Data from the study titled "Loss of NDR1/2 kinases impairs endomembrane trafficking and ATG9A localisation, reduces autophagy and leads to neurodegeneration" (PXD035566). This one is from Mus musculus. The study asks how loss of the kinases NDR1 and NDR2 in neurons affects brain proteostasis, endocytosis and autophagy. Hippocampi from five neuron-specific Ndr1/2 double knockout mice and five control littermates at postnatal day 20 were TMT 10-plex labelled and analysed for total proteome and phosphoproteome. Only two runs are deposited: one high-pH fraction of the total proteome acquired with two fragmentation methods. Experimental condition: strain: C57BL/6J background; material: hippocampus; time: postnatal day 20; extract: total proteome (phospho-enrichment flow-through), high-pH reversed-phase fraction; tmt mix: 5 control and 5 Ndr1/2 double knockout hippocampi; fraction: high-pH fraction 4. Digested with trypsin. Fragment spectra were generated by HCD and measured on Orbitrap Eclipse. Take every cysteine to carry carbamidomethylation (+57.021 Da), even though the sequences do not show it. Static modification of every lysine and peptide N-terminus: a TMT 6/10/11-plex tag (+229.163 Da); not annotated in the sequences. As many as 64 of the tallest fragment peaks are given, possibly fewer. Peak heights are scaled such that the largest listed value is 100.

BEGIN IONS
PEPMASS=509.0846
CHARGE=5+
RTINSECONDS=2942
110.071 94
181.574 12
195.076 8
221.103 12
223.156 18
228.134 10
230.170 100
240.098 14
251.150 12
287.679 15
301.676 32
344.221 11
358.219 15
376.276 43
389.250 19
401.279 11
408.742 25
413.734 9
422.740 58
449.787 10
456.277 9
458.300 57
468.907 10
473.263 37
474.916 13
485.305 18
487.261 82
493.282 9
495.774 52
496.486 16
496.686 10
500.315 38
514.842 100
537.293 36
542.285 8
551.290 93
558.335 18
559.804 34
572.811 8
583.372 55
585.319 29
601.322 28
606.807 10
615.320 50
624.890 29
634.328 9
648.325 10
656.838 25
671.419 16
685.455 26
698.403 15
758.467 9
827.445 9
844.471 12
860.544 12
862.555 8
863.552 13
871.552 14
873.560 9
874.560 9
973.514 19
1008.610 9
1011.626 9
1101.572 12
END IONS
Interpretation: RSELEEQQM[Oxidation]HLNVGLRK [99%]
Modifications: oxidation on M9; Elemental formula: C102[13C]8H187N31[15N]2O33S; Monoisotopic mass: 2540.3899 Da; Precursor mass error: -1.3 ppm; Cleavages seen: 11 of 16; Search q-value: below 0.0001; Source protein: Cytoplasmic dynein 1 heavy chain 1 (Dync1h1, Q9JHU4); Residues: 3189-3205; Organism: Mus musculus
Fragment matches:
* 376.28 = y1
* 401.28 = y5(2+)
* 458.30 = y6(2+)
* 514.84 = y7(2+)
* 583.37 = y8(2+)
* 389.25 = y8(3+)
* 301.68 = b3(2+)
* 358.22 = b4(2+)
* 844.47 = b5
* 422.74 = b5(2+)
* 973.51 = b6
* 487.26 = b6(2+)
* 1101.57 = b7
* 551.29 = b7(2+)
* 615.32 = b8(2+)
* 685.46 = y4-NH3
* 449.79 = y6-NH3(2+)
* 456.28 = b2-NH3
* 585.32 = b3-NH3
* 698.40 = b4-NH3
* 827.45 = b5-NH3
* 413.73 = b5-H2O(2+)
* 542.29 = b7-H2O(2+)
* 606.81 = b8-NH3(2+)
* 223.16 = int(HL-CO)
* 228.13 = int(LN)
* 251.15 = int(HL)
* 110.07 = immonium H
* 230.17 = cleaved tag